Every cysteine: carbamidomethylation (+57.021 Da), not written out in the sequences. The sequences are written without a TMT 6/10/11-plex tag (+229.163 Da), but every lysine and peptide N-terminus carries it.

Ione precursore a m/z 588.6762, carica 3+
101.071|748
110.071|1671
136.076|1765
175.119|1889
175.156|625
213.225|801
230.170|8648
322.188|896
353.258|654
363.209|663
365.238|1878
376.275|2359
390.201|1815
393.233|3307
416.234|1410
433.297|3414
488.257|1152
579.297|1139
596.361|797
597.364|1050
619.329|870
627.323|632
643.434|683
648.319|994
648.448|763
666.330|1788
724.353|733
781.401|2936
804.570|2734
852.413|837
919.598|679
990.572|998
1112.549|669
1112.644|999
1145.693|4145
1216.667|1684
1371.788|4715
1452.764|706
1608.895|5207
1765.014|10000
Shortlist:
1) YPEPEDKAK, probability 99%
Chemical formula: C72[13C]12H133N14[15N]3O23
Calculated monoisotopic mass: 1763.0074 Da
Bonds covered: 5 of 8
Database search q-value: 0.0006
Protein match: NAD-dependent malic enzyme, mitochondrial (ME2, P23368)
Species: Homo sapiens
Neutral mass: 1763.007 Da
Residues whose order the peaks leave open: P2-E3, P4-E5, K7-A8
Fragment assignments: y(1) (376.275), y(3) (804.570), y(4) (919.598), y(6) (1145.693), y(8) (1371.788), b(1) (393.233), b(3) (619.329), a(1) (365.238), imm. Y (136.076), tag ion (230.170)

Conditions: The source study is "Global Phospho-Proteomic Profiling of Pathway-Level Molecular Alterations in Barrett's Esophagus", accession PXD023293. Origin (species): Homo sapiens. Sample details: material: esophageal biopsy; multiplexed: Barrett's esophagus, paired adjacent normal and non-Barrett's control biopsies. The protein sample was treated with trypsin for digestion. The experiment used Q Exactive HF-X as its mass spectrometer. Fragments with a clear isotope pattern were recalculated as singly charged ions.